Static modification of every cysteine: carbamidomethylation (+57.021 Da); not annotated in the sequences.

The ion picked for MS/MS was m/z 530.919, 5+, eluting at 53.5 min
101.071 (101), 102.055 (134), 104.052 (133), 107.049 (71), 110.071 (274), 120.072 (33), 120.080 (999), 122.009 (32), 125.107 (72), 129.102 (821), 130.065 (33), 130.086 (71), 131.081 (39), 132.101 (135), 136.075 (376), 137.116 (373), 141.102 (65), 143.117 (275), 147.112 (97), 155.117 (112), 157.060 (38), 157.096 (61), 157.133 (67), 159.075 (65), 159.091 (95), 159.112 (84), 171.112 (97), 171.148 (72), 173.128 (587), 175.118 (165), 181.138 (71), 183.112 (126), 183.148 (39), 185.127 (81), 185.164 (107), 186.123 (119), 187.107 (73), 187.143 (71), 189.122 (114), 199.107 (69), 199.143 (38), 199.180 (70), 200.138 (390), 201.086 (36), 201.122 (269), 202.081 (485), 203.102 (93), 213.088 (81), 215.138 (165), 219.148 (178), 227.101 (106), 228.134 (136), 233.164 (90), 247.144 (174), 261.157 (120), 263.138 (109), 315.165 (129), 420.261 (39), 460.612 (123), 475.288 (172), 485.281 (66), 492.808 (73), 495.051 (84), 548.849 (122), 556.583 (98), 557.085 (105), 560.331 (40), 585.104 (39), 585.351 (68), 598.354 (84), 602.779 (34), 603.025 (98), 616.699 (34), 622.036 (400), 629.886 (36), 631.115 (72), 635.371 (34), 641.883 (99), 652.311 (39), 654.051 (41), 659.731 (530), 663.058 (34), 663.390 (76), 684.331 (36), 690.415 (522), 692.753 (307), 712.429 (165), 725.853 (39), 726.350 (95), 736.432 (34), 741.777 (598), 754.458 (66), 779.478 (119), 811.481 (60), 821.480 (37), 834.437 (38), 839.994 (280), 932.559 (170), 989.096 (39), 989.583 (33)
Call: LSNIFVIGKGNKPWISLPRGKGIR (confident)
Elemental formula: C123H204N36O29 | Monoisotopic mass: 2649.5595 Da | Explained intensity: 55% | Species: Homo sapiens | Residues whose order the peaks leave open: L1-S2, I15-I23
Explained peaks:
imm(F): 120.080
int. IG-CO: 143.117
imm(W): 159.091
int. IG: 171.112
a(2): 173.128
y(1): 175.118
b(2)-H2O: 183.112
int. GK: 186.123
int. NI-CO: 200.138
b(2): 201.122
int. SN: 202.081
int. FV-CO: 219.148
int. NI: 228.134
int. IF-CO: 233.164
int. FV: 247.144
int. IF: 261.157
b(3): 315.165
y(12)+++: 460.612
y(10)++: 548.849
y(15)+++: 560.331
y(16)+++: 603.025
y(17)+++: 622.036
y(11)++: 641.883
y(18)+++: 659.731
p++++: 663.390
y(12)++: 690.415
y(19)+++: 692.753
y(20)+++: 741.777
y(13)++: 754.458
y(14)++: 811.481
y(15)++: 839.994
y(17)++: 932.559
y(18)++: 989.096

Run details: Material from Homo sapiens was analysed. Recorded for this sample: material: cell lysate; method: SILAC, Q Exactive; silac pair: MCF-10A vs MCF-7. Proteolysis: trypsin. The peptide ions were fragmented by HCD.